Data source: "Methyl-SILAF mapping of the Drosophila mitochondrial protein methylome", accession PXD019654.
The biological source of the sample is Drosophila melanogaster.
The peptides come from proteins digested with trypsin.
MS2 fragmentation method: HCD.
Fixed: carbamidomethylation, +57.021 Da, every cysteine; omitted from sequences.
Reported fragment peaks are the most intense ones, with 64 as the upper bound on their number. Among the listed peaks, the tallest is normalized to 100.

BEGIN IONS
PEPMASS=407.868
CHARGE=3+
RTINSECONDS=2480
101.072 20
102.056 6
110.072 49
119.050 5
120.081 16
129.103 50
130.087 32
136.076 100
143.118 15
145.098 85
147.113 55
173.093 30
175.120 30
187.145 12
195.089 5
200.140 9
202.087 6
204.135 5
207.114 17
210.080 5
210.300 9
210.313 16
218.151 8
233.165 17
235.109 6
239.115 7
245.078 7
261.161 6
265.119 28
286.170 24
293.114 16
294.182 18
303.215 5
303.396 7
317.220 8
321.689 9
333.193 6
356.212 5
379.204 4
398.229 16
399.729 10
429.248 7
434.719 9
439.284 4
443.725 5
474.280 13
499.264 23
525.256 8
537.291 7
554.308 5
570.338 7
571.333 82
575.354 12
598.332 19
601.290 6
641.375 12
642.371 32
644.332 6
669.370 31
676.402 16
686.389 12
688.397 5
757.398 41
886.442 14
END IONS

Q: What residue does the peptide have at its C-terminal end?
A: The residue is arginine (R).

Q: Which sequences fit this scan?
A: TAYEDAPGNKR (almost certain)

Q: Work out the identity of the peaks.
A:
175.120: y1 +R
303.215: y2 +K
474.280: y4 +GN
571.333: y5 +P
286.170: y5²⁺
642.371: y6 +A
321.689: y6²⁺
757.398: y7 +D
379.204: y7²⁺
886.442: y8 +E
443.725: y8²⁺
525.256: y9²⁺ +Y
173.093: b2 +TA
554.308: y5-NH3
434.719: y8-H2O²⁺
145.098: a2
207.114: internal AY-CO
235.109: internal AY
245.078: internal ED
265.119: internal YE-CO
293.114: internal YE
102.056: immonium E
136.076: immonium Y
Looks chimeric with: NIRDVAK/2 at m/z 408.24, with y1 147.113, y2 218.151, y3 317.220, b4 499.264, b5 598.332, b6 669.370